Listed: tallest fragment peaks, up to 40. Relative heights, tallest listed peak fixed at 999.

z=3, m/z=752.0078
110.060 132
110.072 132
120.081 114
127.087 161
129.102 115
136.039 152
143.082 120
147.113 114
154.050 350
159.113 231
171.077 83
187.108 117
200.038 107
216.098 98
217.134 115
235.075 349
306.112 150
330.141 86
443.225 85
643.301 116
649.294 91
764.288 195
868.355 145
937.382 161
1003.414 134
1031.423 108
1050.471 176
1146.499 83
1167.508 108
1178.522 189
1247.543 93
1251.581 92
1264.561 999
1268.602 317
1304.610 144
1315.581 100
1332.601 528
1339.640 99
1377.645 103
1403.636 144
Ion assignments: immonium H = 110.072; immonium F = 120.081; y1-H2O = 129.102; y1 = 147.113; b2-CH4SO = 171.077; b2 = 235.075; b3 = 306.112; internal SQN = 330.141; internal SQNL = 443.225; y5 = 649.294; b7 = 764.288; y8-NH3 = 1003.414; y9 = 1167.508; y10-NH3 = 1247.543; y10 = 1264.561; y11 = 1377.645
Possible sequences:
1) SM(+15.99)AESQNLLPFQNEHDYSK [highly likely, 90%]
Mods: oxidation on M2
Theoretical neutral mass: 2253.0008 Da
Precursor error: +0.3 ppm
Intensity explained: 43%
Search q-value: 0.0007

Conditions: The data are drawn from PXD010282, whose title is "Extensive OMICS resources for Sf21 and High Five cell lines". Species in the dataset: Spodoptera frugiperda and Trichoplusia ni. The sample: strain: Sf21; material: cells; extract: tryptic peptides, high pH reversed-phase prefractionated; method: MaxQuant Andromeda peak list, HCD FTMS. Proteins were digested with trypsin. Fragment peaks have been charge-reduced to 1+ wherever their charge could be determined.